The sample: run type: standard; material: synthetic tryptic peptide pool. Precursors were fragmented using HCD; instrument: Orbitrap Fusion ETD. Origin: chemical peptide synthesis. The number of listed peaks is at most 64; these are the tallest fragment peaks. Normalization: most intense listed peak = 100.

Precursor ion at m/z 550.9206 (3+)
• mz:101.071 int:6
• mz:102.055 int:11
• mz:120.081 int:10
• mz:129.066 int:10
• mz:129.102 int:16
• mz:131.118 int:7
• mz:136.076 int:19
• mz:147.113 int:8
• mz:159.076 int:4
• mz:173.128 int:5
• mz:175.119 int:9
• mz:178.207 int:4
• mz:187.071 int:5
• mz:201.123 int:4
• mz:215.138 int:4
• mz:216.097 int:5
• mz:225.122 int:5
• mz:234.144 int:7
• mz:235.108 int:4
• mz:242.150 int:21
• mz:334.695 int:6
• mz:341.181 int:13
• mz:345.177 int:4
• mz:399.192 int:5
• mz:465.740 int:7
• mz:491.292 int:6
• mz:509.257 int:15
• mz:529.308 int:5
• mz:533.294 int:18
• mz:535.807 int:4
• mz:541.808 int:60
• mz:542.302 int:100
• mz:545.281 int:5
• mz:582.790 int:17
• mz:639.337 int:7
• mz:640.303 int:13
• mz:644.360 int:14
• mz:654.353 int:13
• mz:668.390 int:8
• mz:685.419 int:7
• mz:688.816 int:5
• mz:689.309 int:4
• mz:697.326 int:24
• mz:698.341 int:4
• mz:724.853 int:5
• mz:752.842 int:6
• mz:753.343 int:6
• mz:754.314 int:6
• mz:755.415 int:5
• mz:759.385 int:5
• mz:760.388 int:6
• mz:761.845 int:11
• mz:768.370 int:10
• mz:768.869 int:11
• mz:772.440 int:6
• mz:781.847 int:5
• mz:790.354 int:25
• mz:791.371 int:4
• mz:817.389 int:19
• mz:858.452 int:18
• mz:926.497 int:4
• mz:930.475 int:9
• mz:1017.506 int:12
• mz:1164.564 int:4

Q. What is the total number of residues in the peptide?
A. Residues: 14.

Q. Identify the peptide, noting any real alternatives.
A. AGENDFSIM(+31.99)YSTRK
Conf.: 0.90
Not ruled out: n/a

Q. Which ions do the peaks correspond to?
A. a2 101.071, immonium E 102.055, immonium F 120.081, b2 129.066, y1-H2O 129.102, immonium Y 136.076, y1 147.113, y7^2 465.740, y4 491.292, y8^2 509.257, y9^2 582.790, y10^2 640.303, y5 654.353, y11-NH3^2 688.816, y11-NH3^2 iso1 689.309, y11^2 697.326, y12-NH3^2 753.343, y12^2 761.845, y13-NH3^2 781.847, y13^2 790.354, y6 817.389, y7 930.475, y8 1017.506, y9 1164.564